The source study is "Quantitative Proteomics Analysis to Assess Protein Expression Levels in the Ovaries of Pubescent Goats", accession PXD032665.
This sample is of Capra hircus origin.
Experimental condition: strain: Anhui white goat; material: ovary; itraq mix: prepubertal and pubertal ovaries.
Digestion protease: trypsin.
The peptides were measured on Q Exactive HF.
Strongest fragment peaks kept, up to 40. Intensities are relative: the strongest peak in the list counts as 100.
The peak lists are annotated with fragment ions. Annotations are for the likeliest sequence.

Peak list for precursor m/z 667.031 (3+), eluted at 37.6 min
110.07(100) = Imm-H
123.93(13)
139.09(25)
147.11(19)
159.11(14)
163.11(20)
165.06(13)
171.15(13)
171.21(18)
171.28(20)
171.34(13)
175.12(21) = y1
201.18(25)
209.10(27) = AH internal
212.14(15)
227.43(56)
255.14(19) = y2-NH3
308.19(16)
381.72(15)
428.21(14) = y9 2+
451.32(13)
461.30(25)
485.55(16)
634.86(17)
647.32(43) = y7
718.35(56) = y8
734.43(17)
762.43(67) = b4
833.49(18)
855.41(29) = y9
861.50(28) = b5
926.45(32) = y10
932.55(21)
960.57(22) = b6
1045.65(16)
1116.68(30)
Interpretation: [+304.2054]-VTAE[+57.0215]VVLAHAGSGSSPR, 60%
Observed mass: 1998.071 Da